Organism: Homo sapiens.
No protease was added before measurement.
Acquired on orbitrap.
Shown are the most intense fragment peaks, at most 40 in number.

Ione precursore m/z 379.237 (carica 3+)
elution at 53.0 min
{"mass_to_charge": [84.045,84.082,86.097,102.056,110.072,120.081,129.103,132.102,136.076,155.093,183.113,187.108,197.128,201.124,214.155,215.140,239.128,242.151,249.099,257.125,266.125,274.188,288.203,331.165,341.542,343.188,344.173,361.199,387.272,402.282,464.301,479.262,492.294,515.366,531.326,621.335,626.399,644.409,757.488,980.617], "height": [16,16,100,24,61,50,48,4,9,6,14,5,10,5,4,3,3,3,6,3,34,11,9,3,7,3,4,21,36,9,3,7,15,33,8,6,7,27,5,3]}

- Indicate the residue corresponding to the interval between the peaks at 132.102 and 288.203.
  The match is arginine (R): gap 156.101, residue mass 156.101.

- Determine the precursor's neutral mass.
  By the relation M = (m/z − 1.00728) × 3, M is 1134.689 Da.

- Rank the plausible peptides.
  * HQLLEKVRI (prob. 99%)

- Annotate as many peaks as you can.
  84.045 -> E-H2O immonium | 84.082 -> K-NH3 immonium | 86.097 -> L/I immonium | 102.056 -> E immonium | 110.072 -> H immonium | 132.102 -> y1 | 214.155 -> internal QL-CO | 242.151 -> internal QL | 249.099 -> b2-NH3 | 266.125 -> b2 | 288.203 -> y2 | 361.199 -> b3-H2O | 387.272 -> y3 | 464.301 -> a4 | 492.294 -> b4 | 515.366 -> y4 | 621.335 -> b5 | 626.399 -> y5-H2O | 644.409 -> y5 | 757.488 -> y6 | 980.617 -> y8-H2O

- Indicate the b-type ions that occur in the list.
  b2, b4 and b5.